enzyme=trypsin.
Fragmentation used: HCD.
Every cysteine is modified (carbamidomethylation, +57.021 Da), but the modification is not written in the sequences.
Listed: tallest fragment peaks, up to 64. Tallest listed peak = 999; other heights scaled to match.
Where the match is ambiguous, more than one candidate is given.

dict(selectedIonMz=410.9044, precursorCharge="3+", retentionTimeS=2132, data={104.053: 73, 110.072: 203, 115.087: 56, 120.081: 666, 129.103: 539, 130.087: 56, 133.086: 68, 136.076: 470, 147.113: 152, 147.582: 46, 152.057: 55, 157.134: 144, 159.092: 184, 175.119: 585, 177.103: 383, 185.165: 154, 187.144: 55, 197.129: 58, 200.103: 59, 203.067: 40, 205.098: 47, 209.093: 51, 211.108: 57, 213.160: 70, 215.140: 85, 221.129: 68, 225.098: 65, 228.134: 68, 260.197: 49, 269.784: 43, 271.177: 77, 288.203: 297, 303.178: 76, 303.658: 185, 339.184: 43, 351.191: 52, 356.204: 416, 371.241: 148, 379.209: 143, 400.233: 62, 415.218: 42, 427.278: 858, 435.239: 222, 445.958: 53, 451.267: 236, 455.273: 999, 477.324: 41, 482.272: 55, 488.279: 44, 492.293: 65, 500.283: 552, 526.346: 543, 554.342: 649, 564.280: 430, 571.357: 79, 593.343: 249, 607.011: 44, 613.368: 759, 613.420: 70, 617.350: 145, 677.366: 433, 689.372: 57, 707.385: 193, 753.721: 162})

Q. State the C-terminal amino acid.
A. R, that is, arginine.

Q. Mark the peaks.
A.
104.053	imm M
175.119	y1
200.103	int(AAG)
228.134	int(AGV)
271.177	y2-NH3
288.203	y2
339.184	y5^2+
356.204	b4
371.241	y3-CH4SO
427.278	a5
435.239	y3
455.273	b5
500.283	y4-CH4SO
526.346	a6
554.342	b6
564.280	y4
613.368	y5-CH4SO
677.366	y5

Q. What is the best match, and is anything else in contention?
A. RAAGVVLEM(ox)IR - 99%

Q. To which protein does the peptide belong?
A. RuvB-like 2 (RUVBL2, Q9Y230, Homo sapiens), residues 54 to 64.